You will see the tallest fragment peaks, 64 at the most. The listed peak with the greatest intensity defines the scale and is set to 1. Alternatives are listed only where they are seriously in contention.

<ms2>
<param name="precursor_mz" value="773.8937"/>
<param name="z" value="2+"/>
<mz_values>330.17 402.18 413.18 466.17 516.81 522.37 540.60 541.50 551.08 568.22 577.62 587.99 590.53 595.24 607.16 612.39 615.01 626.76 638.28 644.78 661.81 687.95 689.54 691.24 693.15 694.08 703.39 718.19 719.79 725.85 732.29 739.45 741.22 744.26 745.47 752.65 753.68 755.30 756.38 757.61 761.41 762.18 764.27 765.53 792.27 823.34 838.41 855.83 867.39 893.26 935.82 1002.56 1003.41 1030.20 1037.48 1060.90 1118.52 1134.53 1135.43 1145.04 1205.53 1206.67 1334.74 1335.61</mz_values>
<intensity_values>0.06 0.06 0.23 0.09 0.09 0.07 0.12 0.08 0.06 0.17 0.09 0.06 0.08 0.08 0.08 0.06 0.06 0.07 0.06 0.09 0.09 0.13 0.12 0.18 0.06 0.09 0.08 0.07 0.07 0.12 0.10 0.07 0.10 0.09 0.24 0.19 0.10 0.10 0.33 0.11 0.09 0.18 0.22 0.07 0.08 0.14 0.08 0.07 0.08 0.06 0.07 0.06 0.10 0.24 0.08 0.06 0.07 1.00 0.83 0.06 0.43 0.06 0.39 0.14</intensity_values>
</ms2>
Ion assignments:
- y4, 595.24
- y6 +DL, 823.34
- y8 +DV, 1037.48
- y9 +P, 1134.53
- y9^2, 568.22
- y10 +A, 1205.53
- y11 +E, 1334.74
- b4, 413.18
- y5-NH3, 691.24
- y9 M+1, 1135.43
- y10 M+1, 1206.67
- y11 M+1, 1335.61
Proposed sequence: LVEAPDVDLDFWK (prob. 0.99)
Modified residues: none
Chemical formula: C73H107N15O22
Error: +0.9 ppm
Bond coverage: 6 of 12
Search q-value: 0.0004
Order not fixed by the main ion series: L1-V2, D6-V7, D8-L9, D10-K13

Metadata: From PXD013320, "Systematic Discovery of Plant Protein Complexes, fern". The sample was taken from Ceratopteris richardii. The protein sample was treated with trypsin for digestion. Instrument for these spectra: Orbitrap Fusion. Fragment m/z values are accurate only to about 0.5.